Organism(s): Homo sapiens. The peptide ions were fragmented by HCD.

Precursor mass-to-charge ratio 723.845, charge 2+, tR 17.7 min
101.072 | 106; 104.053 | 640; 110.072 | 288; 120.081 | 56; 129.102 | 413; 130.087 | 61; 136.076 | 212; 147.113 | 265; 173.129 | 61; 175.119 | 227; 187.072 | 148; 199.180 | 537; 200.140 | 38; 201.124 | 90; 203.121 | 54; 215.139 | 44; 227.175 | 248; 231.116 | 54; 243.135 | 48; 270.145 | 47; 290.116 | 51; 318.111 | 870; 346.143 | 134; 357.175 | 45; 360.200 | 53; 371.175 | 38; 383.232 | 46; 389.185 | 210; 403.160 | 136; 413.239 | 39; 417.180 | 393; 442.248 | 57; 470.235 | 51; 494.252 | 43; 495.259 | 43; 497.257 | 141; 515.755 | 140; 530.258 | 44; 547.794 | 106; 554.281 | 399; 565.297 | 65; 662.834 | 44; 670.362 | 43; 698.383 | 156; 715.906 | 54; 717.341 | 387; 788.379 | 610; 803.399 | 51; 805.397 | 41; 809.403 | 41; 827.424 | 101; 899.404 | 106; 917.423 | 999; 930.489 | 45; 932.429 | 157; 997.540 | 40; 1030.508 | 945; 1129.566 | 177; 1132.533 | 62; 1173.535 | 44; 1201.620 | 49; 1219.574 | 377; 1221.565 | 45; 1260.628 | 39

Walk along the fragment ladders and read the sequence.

The precursor at m/z 723.845 with charge 2+ has a neutral mass of 1445.675 Da.

y ladder, starting at 19.018 for water plus a proton, read from the C-terminus:
y1 175.119: +156.101 = R
y3 360.200: +185.081 = a gap that may be A + N, or G + Q (this step gives no order)
y4 497.257: +137.057 = H
y5 554.281: +57.024 = G
y6 717.341: +163.060 = Y
y7 788.379: +71.038 = A
y8 917.423: +129.044 = E
y9 1030.508: +113.085 = L/I
y10 1129.566: +99.058 = V
From the final y ion to the full peptide (MH+): 317.12 = a gap that may be M + W (this step gives no order)

b ions in order from the N-terminus, measured from a proton (1.007):
b? 187.072: +186.065 = a gap that may be W, or A + D, or E + G (this step gives no order)
b? 318.111: +131.039 = M
b? 417.180: +99.069 = V
b? 530.258: +113.078 = L/I

Result: [186.065 Da]MVLEAYGH[185.081 Da]R, incomplete where a mass is shown. Mass does not tell L from I, so L stands for either.

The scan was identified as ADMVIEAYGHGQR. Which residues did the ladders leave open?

186.065 Da is AD, whose residues add up to 186.064.
185.081 Da is GQ, whose residues add up to 185.080.
Its calculated mass is 1445.672 Da, and the precursor gives 1445.675.

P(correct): 0.99
Fragment ions: y1 (175.119); y3 (360.200); y4 (497.257); y5 (554.281); y6 (717.341); y7 (788.379); y8 (917.423); y9 (1030.508); y9++ (515.755); y10 (1129.566); y10++ (565.297); y11 (1260.628); b2 (187.072); b3 (318.111); b4 (417.180); b5 (530.258); y8-H2O (899.404); b9-H2O (932.429); a3 (290.116); a4 (389.185); int MV-CO (203.121); int IE-CO (215.139); int MV (231.116); int IE (243.135); int DMV (346.143); int VIEA (413.239); Q immonium (101.072); M immonium (104.053); H immonium (110.072); Y immonium (136.076)